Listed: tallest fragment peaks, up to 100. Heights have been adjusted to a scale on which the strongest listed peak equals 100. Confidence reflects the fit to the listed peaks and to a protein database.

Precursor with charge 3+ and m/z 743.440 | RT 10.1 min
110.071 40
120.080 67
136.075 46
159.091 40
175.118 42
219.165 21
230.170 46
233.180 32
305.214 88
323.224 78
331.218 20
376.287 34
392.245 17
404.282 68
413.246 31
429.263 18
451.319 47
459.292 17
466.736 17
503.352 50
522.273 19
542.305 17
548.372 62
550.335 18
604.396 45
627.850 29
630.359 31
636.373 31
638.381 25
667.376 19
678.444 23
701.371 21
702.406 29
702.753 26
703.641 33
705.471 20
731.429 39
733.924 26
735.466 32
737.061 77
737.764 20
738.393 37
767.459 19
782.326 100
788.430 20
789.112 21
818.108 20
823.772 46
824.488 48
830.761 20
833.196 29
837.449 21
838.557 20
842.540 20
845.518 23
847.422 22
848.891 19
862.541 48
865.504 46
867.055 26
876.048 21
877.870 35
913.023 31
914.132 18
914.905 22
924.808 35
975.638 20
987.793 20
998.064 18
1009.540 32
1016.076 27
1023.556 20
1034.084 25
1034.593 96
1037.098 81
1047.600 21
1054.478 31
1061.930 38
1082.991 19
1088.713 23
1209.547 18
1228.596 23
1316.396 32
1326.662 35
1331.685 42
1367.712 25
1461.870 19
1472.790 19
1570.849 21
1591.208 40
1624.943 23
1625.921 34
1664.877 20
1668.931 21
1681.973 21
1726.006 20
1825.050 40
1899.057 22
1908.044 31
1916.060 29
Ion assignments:
175.118: y1
862.541: y5
975.638: y6
1088.713: y7
1461.870: y11
731.429: y11(2+)
1624.943: y12
1825.050: y14
913.023: y14(2+)
404.282: b1
503.352: b2
604.396: b3
767.459: b4
824.488: b5
845.518: y5-NH3
376.287: a1
737.764: precursor-NH3(3+)
136.075: immonium Y
305.214: intact tag
Suggested sequence: (+304.21)-VVTYGMANLLTGPK(+304.21)R
ID confidence: almost certain
Competing matches: -
Modified residues: a TMTpro tag on the N-terminus and a TMTpro tag on K14
Theoretical neutral mass: 2227.3008 Da
Intensity explained: 22%
Protein: Synaptic vesicle membrane protein VAT-1 homolog (VAT1, Q99536)
Location: 282-296
Order not shown by the fragments: M6-N8, T11-K14

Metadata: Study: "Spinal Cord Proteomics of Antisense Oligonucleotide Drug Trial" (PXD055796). Source organism: Homo sapiens. The sample: run type: fraction series; material: spinal cord tissue; extract: high-pH reversed-phase peptide fraction; fraction: 55. Proteolysis: trypsin. Fragment spectra were generated by HCD and measured on Orbitrap Astral.